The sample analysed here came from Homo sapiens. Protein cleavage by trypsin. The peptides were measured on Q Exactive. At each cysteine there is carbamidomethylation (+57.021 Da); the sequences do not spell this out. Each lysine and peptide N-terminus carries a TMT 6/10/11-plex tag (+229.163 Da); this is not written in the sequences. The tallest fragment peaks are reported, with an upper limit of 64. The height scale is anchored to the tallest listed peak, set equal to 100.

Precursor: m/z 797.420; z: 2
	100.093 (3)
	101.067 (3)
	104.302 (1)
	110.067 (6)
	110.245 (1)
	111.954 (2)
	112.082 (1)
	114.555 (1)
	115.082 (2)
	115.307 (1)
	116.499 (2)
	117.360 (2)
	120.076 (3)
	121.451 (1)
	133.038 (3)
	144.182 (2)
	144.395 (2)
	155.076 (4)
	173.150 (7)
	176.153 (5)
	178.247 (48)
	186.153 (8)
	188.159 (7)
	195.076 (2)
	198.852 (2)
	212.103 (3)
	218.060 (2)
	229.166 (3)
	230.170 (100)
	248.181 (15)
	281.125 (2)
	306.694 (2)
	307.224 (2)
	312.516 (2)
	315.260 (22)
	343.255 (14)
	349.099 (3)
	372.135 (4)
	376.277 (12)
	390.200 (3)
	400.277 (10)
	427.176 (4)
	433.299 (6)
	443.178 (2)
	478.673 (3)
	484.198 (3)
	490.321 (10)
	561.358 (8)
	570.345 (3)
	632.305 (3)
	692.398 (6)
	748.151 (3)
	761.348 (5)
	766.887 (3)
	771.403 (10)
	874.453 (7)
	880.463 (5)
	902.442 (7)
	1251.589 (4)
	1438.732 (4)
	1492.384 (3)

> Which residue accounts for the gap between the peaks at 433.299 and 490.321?
Observed difference: 57.022. Matching residue: glycine (G). Residue mass: 57.021.

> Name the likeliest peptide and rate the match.
LGPGCGMMAGGK (confidence 99%)

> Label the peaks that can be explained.
internal GPG = 212.103 | tag ion = 230.170 | a1 = 315.260 | b1 = 343.255 | internal CGM = 349.099 | internal GPGC = 372.135 | y1 = 376.277 | b2 = 400.277 | y2 = 433.299 | y3 = 490.321 | y4 = 561.358 | y5 = 692.398 | b6 = 771.403 | a7 = 874.453 | y7 = 880.463 | b7 = 902.442 | y11 = 1251.589

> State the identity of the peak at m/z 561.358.
That peak, m/z 561.358, is y4: the last 4 residues (AGGK), charge 1+.

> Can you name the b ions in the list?
b1, b2, b6 and b7.

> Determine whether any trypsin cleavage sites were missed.
No missed sites.

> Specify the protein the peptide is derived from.
Elongator complex protein 4 (ELP4, Q96EB1), residues 408 to 419.